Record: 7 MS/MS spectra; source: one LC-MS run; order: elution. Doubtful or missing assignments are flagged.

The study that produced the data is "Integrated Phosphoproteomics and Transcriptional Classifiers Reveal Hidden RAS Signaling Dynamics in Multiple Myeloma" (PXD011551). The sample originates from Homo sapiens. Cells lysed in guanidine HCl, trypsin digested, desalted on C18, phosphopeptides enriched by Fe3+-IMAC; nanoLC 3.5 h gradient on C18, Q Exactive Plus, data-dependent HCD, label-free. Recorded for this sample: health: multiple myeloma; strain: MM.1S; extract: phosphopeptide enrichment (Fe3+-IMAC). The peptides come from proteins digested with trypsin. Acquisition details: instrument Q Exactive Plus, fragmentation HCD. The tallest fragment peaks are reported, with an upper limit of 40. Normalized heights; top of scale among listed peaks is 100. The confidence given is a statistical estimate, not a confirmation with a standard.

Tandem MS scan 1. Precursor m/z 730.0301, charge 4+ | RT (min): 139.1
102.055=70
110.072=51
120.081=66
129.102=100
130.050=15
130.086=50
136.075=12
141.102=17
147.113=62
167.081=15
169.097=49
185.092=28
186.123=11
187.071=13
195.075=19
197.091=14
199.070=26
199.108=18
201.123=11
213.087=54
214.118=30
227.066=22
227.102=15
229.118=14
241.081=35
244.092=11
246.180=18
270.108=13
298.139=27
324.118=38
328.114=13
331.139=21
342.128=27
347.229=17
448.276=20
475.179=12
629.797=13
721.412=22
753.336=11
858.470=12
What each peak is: 147.113 y1 +K; 246.180 y2 +V; 347.229 y3 +T; 448.276 y4 +T; 721.412 y7 +SSV; 858.470 y8 +H; 753.336 y14(2+); 214.118 b2 +VN; 129.102 y1-18; 130.086 y1-17; 629.797 y12-17(2+); 197.091 b2-17; 186.123 a2; 102.055 E immonium; 110.072 H immonium; 120.081 F immonium
Leading candidate: VNFS(+79.97)EEGET(+79.97)EEDDQDSSHSSVTTVK with an M+1 precursor 0.45 / VNFS(+79.97)EEGETEEDDQDS(+79.97)SHSSVTTVK with an M+1 precursor 0.15 / VNFS(+79.97)EEGETEEDDQDSS(+79.97)HSSVTTVK with an M+1 precursor 0.10 / VNFSEEGETEEDDQDS(+79.97)S(+79.97)HSSVTTVK with an M+1 precursor 0.05
These differ only in where the modification sits.

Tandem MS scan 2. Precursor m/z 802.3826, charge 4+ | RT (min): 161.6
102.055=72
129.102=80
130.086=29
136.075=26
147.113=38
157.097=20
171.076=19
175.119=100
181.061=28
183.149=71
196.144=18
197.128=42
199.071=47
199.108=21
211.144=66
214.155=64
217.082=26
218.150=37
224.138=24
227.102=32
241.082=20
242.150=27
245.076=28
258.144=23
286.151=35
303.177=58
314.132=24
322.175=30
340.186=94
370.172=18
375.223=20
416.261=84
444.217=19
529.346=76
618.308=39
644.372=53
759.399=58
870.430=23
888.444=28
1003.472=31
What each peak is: 147.113 y1 +K; 218.150 y2 +A; 618.308 y6; 242.150 b2 +QL; 129.102 y1-18; 130.086 y1-17; 224.138 b2-18; 322.175 b3-17; 214.155 a2; 102.055 E immonium
Leading candidate: QLPLEPES(+79.97)PSGQVGPRPAPPQEESPSSEAK with an M+1 precursor 0.35 / QLPLEPESPSGQVGPRPAPPQEES(+79.97)PSSEAK with an M+1 precursor 0.15 / QLPLEPESPS(+79.97)GQVGPRPAPPQEESPSSEAK with an M+1 precursor 0.10
These differ only in where the modification sits.

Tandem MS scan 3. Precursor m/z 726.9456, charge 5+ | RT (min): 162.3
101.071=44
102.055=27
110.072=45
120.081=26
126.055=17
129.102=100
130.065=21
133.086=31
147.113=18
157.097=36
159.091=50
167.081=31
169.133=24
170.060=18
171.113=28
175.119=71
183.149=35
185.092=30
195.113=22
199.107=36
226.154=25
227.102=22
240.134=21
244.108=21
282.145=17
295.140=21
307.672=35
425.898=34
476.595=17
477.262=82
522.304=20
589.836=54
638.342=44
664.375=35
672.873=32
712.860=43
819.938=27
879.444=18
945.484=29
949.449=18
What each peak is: 175.119 y1 +R; 307.672 y5(2+); 477.262 y8(2+) +PLE; 589.836 y10(2+) +PK; 244.108 b2 +WG; 672.873 y12-98(2+); 712.860 y12-18(2+); 101.071 Q immonium; 102.055 E immonium; 159.091 W immonium
Leading candidate: WGQPPS(+79.97)PTPVPRPPDADPNTPS(+79.97)PKPLEGRPER with an M+1 precursor 0.30 / WGQPPSPT(+79.97)PVPRPPDADPNTPS(+79.97)PKPLEGRPER with an M+1 precursor 0.15 / WGQPPSPTPVPRPPDADPNT(+79.97)PS(+79.97)PKPLEGRPER with an M+1 precursor 0.10
These differ only in where the modification sits.

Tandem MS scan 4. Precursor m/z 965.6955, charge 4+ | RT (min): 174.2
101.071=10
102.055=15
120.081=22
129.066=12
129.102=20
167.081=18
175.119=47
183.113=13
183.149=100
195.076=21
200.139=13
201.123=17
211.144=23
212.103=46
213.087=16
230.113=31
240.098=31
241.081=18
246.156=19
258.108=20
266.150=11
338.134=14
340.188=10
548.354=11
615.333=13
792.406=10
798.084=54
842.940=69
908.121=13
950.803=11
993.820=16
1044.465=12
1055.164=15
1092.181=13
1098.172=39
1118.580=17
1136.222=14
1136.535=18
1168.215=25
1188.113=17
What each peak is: 175.119 y1 +R; 548.354 y4 +LLF; 1118.580 y9; 842.940 y14(2+); 798.084 y20(3+); 950.803 y24(3+); 993.820 y25(3+) +E; 258.108 b2 +QE; 1188.113 y20-17(2+); 240.098 b2-18; 241.081 b2-17; 338.134 b3-17; 101.071 a1; 230.113 a2; 183.149 int PI-28; 211.144 int PI; 340.188 int EPI; 102.055 E immonium; 120.081 F immonium
Leading candidate: QEPIES(+79.97)DEEEAEPPREVEPGQRQPSEQELLFR with an M+2 precursor 0.90
PTMs: phosphorylation on S6

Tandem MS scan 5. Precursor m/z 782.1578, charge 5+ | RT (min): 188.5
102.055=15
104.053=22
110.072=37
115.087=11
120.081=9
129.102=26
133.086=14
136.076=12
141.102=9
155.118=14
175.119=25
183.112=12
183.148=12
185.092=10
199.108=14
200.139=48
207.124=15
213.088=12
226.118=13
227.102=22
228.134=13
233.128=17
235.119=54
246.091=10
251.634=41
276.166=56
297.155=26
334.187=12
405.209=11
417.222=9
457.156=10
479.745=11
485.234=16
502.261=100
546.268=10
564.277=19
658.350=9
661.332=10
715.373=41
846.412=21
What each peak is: 175.119 y1 +R; 276.166 y2 +T; 405.209 y3 +E; 502.261 y4 +P; 251.634 y4(2+); 658.350 y6 +GV; 715.373 y7 +G; 846.412 y8 +M; 228.134 b2 +NI; 485.234 y4-17; 297.155 b3-98; 200.139 a2; 185.092 int DP-28; 199.108 int EP-28; 207.124 int PH-28; 213.088 int DP; 227.102 int EP; 235.119 int PH; 246.091 int MGG; 334.187 int PHV; 102.055 E immonium; 104.053 M immonium; 110.072 H immonium
Leading candidate: NIS(+79.97)AGSLGSLLGHHHGQGAESDPHVT(+79.97)EPLMGGVPETR with an M+2 precursor 0.20 / NISAGS(+79.97)LGSLLGHHHGQGAESDPHVT(+79.97)EPLMGGVPETR with an M+2 precursor 0.15 / NISAGSLGS(+79.97)LLGHHHGQGAESDPHVT(+79.97)EPLMGGVPETR with an M+2 precursor 0.10 / NIS(+79.97)AGSLGSLLGHHHGQGAES(+79.97)DPHVTEPLMGGVPETR with an M+2 precursor 0.10
These differ only in where the modification sits.

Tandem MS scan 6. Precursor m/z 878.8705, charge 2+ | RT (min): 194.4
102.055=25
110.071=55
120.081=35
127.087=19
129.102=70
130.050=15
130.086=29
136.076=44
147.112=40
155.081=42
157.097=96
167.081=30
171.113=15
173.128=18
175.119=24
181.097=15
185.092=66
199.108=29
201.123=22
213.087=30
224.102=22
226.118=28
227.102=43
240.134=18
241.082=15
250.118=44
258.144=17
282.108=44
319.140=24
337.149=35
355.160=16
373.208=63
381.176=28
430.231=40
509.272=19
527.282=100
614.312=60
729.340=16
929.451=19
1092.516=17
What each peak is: 147.112 y1 +K; 373.208 y3 +PE; 430.231 y4 +G; 527.282 y5 +P; 614.312 y6 +S; 729.340 y7 +D; 929.451 y9 +SL; 1092.516 y10 +Y; 185.092 b2 +SP; 129.102 y1-18; 130.086 y1-17; 509.272 y5-18; 167.081 b2-18; 355.160 b4-98; 157.097 a2; 258.144 a3; 127.087 int PG-28; 155.081 int PG; 171.113 int PT-28; 173.128 int SL-28; 181.097 int PT-18; 199.108 int PT; 201.123 int SL; 213.087 int PD; 227.102 int PE; 381.176 int PGPE; 102.055 E immonium; 136.076 Y immonium
Leading candidate: SPTS(+79.97)PDYSLDSPGPEK 0.60 / SPT(+79.97)SPDYSLDSPGPEK 0.25 / S(+79.97)PTSPDYSLDSPGPEK 0.15
These differ only in where the modification sits.

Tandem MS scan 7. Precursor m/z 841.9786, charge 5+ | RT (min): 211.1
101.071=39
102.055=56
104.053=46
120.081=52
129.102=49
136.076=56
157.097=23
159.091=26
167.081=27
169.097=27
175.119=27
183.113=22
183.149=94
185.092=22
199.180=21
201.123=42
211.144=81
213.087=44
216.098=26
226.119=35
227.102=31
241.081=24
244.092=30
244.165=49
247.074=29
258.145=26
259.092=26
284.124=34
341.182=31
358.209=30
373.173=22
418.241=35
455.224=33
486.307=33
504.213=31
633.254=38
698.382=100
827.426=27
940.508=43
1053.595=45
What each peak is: 244.165 y2 +PK; 358.209 y3 +N; 486.307 y4 +K; 698.382 y6 +PD; 827.426 y7 +E; 940.508 y8 +L; 1053.595 y9 +I; 247.074 b2 +MD; 504.213 b5 +TGV; 633.254 b6 +E; 129.102 y1-18; 341.182 y3-17; 258.145 int TGV; 284.124 int DAP; 373.173 int DTGV; 455.224 int PDKN; 101.071 Q immonium; 102.055 E immonium; 104.053 M immonium
Leading candidate: MDTGVEVS(+79.97)DIGSQDAPIILS(+79.97)DSEEEEMIILEPDKNPK with an M+2 precursor 0.20 / MDTGVEVSDIGS(+79.97)QDAPIILS(+79.97)DSEEEEMIILEPDKNPK with an M+2 precursor 0.20 / MDTGVEVS(+79.97)DIGS(+79.97)QDAPIILSDSEEEEMIILEPDKNPK with an M+2 precursor 0.20 / MDTGVEVSDIGSQDAPIILS(+79.97)DS(+79.97)EEEEMIILEPDKNPK with an M+2 precursor 0.10
These differ only in where the modification sits.